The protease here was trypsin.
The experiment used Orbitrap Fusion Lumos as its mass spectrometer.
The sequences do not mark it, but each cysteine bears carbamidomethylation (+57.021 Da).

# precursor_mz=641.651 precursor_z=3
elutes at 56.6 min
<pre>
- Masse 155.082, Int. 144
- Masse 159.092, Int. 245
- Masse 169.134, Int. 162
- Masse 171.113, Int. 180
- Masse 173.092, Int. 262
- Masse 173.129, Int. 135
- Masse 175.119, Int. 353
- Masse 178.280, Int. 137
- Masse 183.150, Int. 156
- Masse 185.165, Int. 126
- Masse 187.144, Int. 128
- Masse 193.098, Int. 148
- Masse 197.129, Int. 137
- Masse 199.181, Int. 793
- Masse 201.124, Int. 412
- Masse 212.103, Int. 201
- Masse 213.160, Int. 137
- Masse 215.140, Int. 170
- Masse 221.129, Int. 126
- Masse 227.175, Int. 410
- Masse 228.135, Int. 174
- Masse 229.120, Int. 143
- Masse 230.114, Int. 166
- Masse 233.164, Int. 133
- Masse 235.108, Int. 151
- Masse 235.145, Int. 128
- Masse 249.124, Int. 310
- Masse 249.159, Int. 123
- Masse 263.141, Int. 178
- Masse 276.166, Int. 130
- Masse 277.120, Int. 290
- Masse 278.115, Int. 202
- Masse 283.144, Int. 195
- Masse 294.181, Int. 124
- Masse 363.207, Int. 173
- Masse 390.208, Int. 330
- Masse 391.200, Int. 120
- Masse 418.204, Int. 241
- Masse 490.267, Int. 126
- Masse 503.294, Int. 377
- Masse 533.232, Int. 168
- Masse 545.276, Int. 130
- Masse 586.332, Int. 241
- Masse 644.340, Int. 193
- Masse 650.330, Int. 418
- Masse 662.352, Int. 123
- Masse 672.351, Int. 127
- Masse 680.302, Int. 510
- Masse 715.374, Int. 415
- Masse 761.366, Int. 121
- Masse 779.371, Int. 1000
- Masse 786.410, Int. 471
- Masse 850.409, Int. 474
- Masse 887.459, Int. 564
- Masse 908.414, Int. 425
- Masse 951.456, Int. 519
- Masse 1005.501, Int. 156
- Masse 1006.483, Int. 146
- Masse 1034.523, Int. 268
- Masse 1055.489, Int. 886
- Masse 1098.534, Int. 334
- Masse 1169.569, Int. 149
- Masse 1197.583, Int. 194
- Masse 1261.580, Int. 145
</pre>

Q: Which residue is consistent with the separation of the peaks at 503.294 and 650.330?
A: gap=147.036; residue=methionine (M) with oxidation; residue mass=147.035

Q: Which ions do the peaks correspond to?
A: 155.08 b2-H2O | 173.09 b2 | 175.12 y1 | 212.10 b3-H2O | 230.11 b3 | 276.17 y2 | 278.12 internal GYG | 390.21 y3 | 391.20 internal GYGL | 503.29 y4 | 545.28 b6-H2O | 586.33 y5-CH4SO | 644.34 b7-H2O | 650.33 y5 | 662.35 b7 | 715.37 y6-CH4SO | 761.37 y6-H2O | 779.37 y6 | 786.41 y7-CH4SO | 850.41 y7 | 887.46 y8-CH4SO | 951.46 y8 | 1034.52 y9-CH4SO | 1098.53 y9 | 1197.58 y10-CH4SO | 1261.58 y10

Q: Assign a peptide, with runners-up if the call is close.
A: ATGYGLVYFTAEM(+15.99)LNTR 0.99